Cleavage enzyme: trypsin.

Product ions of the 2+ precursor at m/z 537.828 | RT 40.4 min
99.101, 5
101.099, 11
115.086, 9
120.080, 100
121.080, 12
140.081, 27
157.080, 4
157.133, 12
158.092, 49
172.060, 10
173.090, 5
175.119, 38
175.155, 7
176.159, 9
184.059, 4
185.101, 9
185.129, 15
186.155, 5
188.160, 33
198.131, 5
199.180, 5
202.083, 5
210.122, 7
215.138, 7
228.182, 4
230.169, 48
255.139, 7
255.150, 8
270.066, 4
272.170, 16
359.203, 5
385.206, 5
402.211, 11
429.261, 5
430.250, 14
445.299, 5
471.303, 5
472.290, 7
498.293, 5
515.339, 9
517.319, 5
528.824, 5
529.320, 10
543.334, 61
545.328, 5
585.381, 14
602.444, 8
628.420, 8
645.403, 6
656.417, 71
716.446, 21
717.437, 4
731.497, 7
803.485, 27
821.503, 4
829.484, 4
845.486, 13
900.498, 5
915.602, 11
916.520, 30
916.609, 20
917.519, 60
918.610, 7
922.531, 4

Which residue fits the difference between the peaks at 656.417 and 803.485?
The spacing comes out at 147.068. That corresponds to phenylalanine (F), residue mass 147.068.

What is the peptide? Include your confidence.
[TMT6plex]-EALLFPR - 95%

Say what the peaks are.
120.080 = Imm-F | 157.133 = internal AL-CO | 158.092 = y1-NH3 | 175.119 = y1 | 185.129 = internal AL | 230.169 = cleaved tag | 272.170 = y2 | 402.211 = y3-NH3 | 430.250 = b2 | 515.339 = a3 | 528.824 = precursor-H2O(2+) | 529.320 = precursor-NH3(2+) | 543.334 = b3 | 628.420 = a4 | 645.403 = y5 | 656.417 = b4 | 716.446 = y6 | 803.485 = b5

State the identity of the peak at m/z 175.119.
The ion observed at m/z 175.119 is y1. It represents the last residue (R), charge 1+.

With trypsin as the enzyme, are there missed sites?
Count: 0.

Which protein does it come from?
Rieske domain-containing protein (HaLaN_22846, A0A6A0A0T0, Haematococcus lacustris), residues 143 to 149 (shared; other genes: 1).